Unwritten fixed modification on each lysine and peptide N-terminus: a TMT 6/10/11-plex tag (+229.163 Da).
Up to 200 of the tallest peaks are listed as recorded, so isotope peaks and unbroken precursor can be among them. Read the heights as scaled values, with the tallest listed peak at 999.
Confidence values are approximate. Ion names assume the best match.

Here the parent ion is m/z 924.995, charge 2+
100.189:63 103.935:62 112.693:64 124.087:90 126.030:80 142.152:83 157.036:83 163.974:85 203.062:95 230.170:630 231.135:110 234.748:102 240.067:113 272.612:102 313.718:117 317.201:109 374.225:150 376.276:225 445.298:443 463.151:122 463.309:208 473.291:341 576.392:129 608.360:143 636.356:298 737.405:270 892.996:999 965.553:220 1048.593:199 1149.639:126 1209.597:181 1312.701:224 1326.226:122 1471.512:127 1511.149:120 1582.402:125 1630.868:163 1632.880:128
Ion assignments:
376.28 y1
463.31 y2
576.39 y3
965.55 y6
317.20 b1
374.23 b2
473.29 b3
636.36 b4
737.41 b5
1048.59 y7-CH4SO
1149.64 y8-CH4SO
1312.70 y9-CH4SO
1209.60 b9-CH4SO
445.30 a3
608.36 a4
893.00 prec-CH4SO++
230.17 tag ion
Top candidate: SGVYTM(ox)PEYLSK
Confidence: confident, 99%
Not ruled out: none in contention
Modified residues: oxidation on M6
Calculated mass: 1847.9745 Da
Bonds covered: 9 of 11
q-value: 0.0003
Species: Canis lupus
Measured neutral mass: 1847.975 Da

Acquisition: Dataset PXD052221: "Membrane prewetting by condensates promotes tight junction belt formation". Source species: Canis lupus familiaris. Sample details: strain: MDCK-II. enzyme=trypsin. The measurements were made on Orbitrap Fusion Lumos.